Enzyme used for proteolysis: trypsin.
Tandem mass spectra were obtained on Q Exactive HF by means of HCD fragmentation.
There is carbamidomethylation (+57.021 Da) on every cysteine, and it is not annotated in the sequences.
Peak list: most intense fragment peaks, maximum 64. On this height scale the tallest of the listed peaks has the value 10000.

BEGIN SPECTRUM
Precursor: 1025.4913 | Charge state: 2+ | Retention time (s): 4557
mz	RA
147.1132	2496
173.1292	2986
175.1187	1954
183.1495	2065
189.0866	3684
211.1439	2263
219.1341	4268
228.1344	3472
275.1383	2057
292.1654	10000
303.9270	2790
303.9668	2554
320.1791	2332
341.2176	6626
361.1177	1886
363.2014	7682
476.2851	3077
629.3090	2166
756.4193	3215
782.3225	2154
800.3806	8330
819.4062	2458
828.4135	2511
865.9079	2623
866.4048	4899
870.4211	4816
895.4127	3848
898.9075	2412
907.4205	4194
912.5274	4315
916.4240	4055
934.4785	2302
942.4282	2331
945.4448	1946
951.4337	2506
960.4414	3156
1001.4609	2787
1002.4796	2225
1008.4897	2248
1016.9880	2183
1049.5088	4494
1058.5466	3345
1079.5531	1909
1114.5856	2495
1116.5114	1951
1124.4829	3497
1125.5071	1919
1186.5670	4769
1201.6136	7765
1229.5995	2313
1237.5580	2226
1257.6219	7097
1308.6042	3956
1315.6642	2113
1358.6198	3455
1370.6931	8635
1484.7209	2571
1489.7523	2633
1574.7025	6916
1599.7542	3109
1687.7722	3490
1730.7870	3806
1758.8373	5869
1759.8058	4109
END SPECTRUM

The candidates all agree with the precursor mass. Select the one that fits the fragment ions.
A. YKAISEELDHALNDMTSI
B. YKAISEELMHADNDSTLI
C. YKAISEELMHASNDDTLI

The peptide is YKAISEELDHALNDMTSI (A).

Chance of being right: 99%
What each peak is: 189.09: TS internal | 219.13: y2 | 228.13: LN internal | 275.14: b2-NH3 | 292.17: b2 | 320.18: y3 | 361.12: NDM internal | 363.20: b3 | 476.29: b4 | 629.31: b11 2+ | 800.38: b14 2+ | 865.91: b15 2+ | 866.40: b15 2+ M+1 | 907.42: b16-H2O 2+ | 916.42: b16 2+ | 934.48: b8 | 951.43: b17-NH3 2+ | 1001.46: y9 | 1016.99: p-NH3 2+ | 1049.51: b9 | 1116.51: y10 | 1186.57: b10 | 1229.60: y11 | 1257.62: b11 | 1358.62: y12 | 1370.69: b12 | 1484.72: b13 | 1574.70: y14 | 1599.75: b14 | 1687.77: y15 | 1730.79: b15 | 1758.84: y16